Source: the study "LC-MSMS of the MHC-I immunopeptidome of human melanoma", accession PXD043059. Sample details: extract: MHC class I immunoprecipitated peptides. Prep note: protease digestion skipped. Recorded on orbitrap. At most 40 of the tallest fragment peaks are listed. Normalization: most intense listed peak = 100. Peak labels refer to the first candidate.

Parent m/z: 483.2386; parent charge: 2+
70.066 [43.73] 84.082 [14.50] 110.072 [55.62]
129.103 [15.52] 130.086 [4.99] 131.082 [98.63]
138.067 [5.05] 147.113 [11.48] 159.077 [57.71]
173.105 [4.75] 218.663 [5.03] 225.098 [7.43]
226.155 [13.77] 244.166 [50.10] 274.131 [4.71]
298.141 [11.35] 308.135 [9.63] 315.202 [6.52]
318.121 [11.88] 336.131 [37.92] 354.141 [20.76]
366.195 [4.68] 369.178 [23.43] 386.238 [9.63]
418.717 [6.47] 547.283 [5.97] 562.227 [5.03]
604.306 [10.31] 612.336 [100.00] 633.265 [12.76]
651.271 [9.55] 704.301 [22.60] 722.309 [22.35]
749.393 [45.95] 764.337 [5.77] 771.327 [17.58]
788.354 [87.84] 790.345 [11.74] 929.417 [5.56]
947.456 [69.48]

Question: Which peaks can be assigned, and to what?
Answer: y1 = 147.113, y2 = 244.166, y3 = 315.202, y4 = 386.238, y6 = 612.336, y7 = 749.393, y8^2+ = 418.717, b3 = 354.141, b6 = 651.271, b7 = 722.309, y1-H2O = 129.103, y1-NH3 = 130.086, y2-H2O = 226.155, y7-H2O^2+ = 366.195, b3-H2O = 336.131, b5-H2O = 562.227, b6-H2O = 633.265, b7-H2O = 704.301, internal SH = 225.098, internal PEA = 298.141, internal PEAA = 369.178, Imm-P = 70.066, Imm-K-NH3 = 84.082, Imm-H = 110.072

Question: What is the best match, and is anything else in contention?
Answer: ESHPEAAPK (0.99)

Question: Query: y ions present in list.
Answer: y1, y2, y3, y4, y6, y7 and y8.

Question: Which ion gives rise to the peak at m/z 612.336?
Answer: At m/z 612.336 the ion is y6, which denotes the last 6 residues (PEAAPK), charge 1+.

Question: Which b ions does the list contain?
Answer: b3, b6 and b7.

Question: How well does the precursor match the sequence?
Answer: The calculated value is m/z 483.2380, and the resulting error is +1.3 ppm.